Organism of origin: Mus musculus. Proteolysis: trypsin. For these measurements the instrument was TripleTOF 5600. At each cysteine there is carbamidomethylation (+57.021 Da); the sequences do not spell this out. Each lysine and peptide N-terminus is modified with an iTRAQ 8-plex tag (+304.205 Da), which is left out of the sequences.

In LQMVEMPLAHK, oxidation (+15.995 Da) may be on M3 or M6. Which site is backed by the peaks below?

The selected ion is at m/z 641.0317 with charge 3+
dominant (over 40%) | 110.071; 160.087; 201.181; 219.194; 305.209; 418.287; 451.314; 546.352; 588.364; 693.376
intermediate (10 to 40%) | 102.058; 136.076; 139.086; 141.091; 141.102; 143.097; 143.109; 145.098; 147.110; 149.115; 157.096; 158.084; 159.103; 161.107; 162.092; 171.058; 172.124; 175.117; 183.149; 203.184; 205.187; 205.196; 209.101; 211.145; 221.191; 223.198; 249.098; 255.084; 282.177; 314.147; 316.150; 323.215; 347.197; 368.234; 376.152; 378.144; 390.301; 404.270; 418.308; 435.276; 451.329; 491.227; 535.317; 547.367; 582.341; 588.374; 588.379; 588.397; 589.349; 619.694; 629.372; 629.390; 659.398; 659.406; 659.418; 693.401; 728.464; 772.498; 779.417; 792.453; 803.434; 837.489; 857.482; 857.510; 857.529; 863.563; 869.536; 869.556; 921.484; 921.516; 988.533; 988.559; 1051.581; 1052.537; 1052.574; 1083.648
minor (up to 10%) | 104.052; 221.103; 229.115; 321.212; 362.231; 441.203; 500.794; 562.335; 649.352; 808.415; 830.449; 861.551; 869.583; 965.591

Checked against b3 at 693.401, b4 at 792.453 and b5 at 921.516: M3 fits, no fit for M6. It is on M3, making the peptide LQM(ox)VEMPLAHK.

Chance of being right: 0.99
Peak identities: y1 at 451.314, y2 at 588.379, y3 at 659.418, y4 at 772.498, y5 at 869.556, y5^2+ at 435.276, y6^2+ at 500.794, b2 at 546.352, b3 at 693.401, b4 at 792.453, b5 at 921.516, b6 at 1052.537, b3-CH4SO at 629.390, a1 at 390.301, internal-M(ox)VE at 376.152, imm. M at 104.052, imm. H at 110.071